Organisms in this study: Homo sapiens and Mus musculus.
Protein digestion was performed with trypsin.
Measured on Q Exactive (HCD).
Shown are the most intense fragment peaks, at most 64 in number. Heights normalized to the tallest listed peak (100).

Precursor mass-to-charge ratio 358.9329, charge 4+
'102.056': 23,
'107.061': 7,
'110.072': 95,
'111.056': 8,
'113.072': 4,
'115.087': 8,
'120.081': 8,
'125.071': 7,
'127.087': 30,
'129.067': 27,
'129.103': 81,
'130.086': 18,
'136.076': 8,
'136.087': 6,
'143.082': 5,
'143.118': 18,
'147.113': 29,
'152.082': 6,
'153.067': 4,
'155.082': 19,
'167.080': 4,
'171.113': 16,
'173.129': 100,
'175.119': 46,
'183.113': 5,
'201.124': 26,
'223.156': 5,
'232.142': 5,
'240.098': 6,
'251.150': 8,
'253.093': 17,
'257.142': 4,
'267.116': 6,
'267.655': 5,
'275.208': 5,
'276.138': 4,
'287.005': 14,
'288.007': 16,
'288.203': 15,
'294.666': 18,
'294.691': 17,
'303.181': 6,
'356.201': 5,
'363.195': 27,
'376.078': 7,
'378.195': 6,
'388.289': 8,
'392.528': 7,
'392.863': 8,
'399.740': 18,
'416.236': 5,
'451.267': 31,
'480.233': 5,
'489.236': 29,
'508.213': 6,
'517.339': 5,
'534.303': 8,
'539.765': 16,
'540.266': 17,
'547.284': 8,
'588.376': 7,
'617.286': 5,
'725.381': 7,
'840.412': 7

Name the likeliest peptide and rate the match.
SLGPTHDHHYIR
Conf.: 99%

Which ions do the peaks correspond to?
y1 at 175.119; y2 at 288.203; y3 at 451.267; y4++ at 294.666; y5 at 725.381; y5++ at 363.195; y6 at 840.412; y7++ at 489.236; y8++ at 539.765; y9+++ at 392.528; b2 at 201.124; y7-H2O++ at 480.233; b2-H2O at 183.113; a2 at 173.129; int GP-CO at 127.087; int LG-CO at 143.118; int GP at 155.082; int LG at 171.113; int HD at 253.093; Imm-H at 110.072; Imm-Y at 136.076; y9+++ 13C at 392.863; y8++ 13C at 540.266

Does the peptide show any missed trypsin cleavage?
Zero.

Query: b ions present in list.
b2.